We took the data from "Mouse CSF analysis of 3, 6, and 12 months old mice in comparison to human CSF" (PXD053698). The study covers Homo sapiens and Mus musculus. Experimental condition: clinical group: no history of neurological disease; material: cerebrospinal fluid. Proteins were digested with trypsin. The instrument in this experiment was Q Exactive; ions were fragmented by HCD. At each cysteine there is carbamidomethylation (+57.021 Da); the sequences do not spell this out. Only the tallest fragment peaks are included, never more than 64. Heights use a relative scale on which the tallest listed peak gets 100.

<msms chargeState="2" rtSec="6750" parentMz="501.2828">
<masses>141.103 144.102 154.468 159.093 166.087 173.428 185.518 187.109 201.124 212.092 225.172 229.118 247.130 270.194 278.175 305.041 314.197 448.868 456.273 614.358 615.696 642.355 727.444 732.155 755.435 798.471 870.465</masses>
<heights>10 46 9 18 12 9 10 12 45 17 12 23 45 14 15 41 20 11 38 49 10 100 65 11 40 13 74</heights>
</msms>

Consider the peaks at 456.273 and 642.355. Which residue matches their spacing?
Observed difference: 186.082. Matching residue: tryptophan (W). Residue mass: 186.079.

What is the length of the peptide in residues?
7 residues in total.

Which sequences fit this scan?
RLWWLDL
How sure: confident, 98%
Alternative assignments: nothing close

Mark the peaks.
{"642.355": "b4", "870.465": "b6", "727.444": "a5", "614.358": "a4", "247.130": "y2", "755.435": "b5", "456.273": "b3", "229.118": "y2-H2O", "159.093": "immonium W", "270.194": "b2"}

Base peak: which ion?
It is b4 at m/z 642.355: the first 4 residues (RLWW), charge 1+.

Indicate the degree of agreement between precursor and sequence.
A theoretical m/z of 501.2820 puts the error at +1.6 ppm.